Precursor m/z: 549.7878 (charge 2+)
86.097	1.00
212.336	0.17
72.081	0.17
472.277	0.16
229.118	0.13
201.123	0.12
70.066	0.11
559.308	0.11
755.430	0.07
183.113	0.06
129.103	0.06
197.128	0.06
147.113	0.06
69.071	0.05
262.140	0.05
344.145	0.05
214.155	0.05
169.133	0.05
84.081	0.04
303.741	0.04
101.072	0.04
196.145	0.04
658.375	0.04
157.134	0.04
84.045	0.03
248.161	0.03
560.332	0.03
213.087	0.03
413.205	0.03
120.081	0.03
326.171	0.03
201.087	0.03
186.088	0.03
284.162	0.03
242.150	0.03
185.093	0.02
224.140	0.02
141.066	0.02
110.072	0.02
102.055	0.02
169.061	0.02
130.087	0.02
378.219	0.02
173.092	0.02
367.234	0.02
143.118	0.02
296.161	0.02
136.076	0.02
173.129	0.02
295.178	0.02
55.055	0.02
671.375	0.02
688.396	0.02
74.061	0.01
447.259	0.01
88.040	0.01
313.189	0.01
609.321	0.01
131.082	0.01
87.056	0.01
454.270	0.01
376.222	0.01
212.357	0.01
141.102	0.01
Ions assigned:
- 70.07: Imm-P
- 72.08: Imm-V
- 84.08: Imm-K-NH3
- 86.10: Imm-L/I
- 88.04: Imm-D
- 129.10: y1-H2O
- 130.09: y1-NH3
- 147.11: y1
- 169.13: int(PV-CO)
- 185.09: int(SP)
- 197.13: int(PV)
- 201.12: a2
- 213.09: int(DP)
- 229.12: b2
- 262.14: y2
- 284.16: int(PVS)
- 326.17: int(PID)
- 344.15: b3
- 378.22: y7^2
- 413.21: int(SPID)
- 454.27: y4-H2O
- 472.28: y4
- 559.31: y5
- 609.32: int(PVSPID)
- 658.38: y6
- 755.43: y7
Best match: IDDPVSPIDK (0.99)
Modified residues: none | Molecular formula: C48H79N11O18 | Calculated mass: 1097.5605 Da | Matched intensity: 70% | Cleavages seen: 7 of 9 | Measured neutral mass: 1097.561 Da

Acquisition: Taxonomy: Fructobacillus tropaeoli. Sample details: strain: CRL 2034; material: cell-free extract; medium: MRSf; time: 24 h growth; extract: size-exclusion chromatography selenium peak fraction, trypsin digest. Proteins were subjected to digestion with trypsin. Acquired on Q Exactive HF with HCD.